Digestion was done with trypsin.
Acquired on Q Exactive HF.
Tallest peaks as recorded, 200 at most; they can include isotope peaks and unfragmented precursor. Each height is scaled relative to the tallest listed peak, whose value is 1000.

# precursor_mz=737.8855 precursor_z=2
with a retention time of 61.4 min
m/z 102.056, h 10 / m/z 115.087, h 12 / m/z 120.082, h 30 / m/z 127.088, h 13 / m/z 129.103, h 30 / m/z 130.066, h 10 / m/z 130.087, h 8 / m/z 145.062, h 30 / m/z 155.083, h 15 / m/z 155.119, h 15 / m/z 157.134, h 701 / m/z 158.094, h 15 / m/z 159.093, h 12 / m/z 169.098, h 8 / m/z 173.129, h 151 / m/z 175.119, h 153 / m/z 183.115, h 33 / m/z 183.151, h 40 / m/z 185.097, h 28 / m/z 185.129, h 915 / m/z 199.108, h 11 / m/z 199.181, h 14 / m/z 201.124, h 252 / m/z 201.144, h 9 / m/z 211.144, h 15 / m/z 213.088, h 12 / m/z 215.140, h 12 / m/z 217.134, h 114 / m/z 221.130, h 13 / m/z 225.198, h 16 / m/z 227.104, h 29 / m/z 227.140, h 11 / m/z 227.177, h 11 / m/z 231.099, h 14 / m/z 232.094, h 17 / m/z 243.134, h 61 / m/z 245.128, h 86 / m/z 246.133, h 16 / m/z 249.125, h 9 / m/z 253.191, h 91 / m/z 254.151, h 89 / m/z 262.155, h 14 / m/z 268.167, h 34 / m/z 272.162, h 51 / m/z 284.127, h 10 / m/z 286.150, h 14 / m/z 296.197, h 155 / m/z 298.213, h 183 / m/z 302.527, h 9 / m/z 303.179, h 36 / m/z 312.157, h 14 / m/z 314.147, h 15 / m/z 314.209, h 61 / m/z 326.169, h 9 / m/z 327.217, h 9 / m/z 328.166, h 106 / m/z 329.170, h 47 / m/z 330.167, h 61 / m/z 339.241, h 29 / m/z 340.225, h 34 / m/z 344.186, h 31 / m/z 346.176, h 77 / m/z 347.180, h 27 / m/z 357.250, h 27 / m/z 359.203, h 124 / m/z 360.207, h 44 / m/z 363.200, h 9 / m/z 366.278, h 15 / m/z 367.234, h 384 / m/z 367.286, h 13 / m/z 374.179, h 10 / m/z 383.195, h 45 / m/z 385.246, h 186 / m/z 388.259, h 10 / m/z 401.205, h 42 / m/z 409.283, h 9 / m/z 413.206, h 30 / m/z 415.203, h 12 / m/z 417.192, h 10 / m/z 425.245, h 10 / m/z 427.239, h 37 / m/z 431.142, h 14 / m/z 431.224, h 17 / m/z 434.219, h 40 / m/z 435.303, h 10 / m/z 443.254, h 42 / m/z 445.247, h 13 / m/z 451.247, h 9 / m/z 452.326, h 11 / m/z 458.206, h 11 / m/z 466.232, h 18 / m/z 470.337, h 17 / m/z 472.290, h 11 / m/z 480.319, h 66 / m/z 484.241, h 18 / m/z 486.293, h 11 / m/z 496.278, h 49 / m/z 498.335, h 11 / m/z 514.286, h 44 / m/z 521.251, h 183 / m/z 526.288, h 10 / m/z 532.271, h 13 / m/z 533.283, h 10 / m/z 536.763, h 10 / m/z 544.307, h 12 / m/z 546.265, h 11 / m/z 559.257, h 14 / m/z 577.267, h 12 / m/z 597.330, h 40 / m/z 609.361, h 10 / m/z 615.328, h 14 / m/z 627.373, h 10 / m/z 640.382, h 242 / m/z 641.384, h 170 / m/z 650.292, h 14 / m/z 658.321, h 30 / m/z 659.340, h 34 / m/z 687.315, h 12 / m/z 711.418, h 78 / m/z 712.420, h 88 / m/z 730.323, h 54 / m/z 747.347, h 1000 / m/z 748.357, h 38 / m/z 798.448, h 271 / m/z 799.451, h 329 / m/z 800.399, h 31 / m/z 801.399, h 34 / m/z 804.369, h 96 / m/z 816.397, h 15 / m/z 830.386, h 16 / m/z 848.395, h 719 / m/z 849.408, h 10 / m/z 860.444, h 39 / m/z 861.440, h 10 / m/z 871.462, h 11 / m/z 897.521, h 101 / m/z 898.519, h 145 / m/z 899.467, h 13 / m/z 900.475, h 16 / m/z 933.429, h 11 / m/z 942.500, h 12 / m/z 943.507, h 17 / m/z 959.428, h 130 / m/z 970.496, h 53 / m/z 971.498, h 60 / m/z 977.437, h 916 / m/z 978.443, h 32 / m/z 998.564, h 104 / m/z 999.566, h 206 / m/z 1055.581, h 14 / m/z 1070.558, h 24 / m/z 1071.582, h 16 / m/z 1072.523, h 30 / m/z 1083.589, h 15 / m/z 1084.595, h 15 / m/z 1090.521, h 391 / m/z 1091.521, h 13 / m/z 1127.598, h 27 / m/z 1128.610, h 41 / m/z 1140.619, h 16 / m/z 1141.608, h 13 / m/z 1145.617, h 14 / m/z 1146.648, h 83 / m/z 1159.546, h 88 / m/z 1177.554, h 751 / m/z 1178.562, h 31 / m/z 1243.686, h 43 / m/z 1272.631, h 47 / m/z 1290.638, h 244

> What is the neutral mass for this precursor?
Subtract 1.00728 from the m/z and multiply the result by 2: 1473.756 Da.

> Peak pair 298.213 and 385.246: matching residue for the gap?
Observed difference: 87.033. Matching residue: serine (S). Residue mass: 87.032.

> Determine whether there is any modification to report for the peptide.
No modifications to list.

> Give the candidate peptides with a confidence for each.
AILSLETPESMQR 99%

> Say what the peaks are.
y6 (747.347); y8 (977.437); b2 (185.129); y10 (1177.554); y7 (848.395); a2 (157.134); y9 (1090.521); b4-H2O (367.234); internal LS (201.124); y11 (1290.638); b4 (385.246); y4 (521.251); b3 (298.213); internal ILS-H2O (296.197); y1 (175.119); internal LS-CO (173.129); y8-H2O (959.428); y10-H2O (1159.546); b5-H2O (480.319); internal ILS (314.209); internal SLE (330.167); internal LE (243.134); y6-NH3 (730.323); y11-H2O (1272.631); internal LSLE (443.254); y3 (434.219); y2 (303.179); internal LS-H2O (183.115); y8 M+1 (978.443); y10 M+1 (1178.562); internal PE (227.104); a4 (357.250); y7-H2O (830.386); y1-NH3 (158.094); y5 (650.292); y2-NH3 (286.150); internal ET (231.099); internal SLE-H2O (312.157); internal IL-CO (199.181); y9 M+1 (1091.521); internal LE-CO (215.140); internal ET-H2O (213.088); internal TP (199.108); internal IL (227.177); b6 (627.373); y3-NH3 (417.192); b6-H2O (609.361); Imm-E (102.056); y6 2+ (374.179); y9-H2O 2+ (536.763)
Likely interfering peptide: SGSPFTVSAPALPSR (2+, m/z 737.39): b2 (145.062); b3 (232.094); y3 (359.203); y4 (472.290); y6 (640.382); y7 (711.418); y8 (798.448); y9 (897.521); y10 (998.564)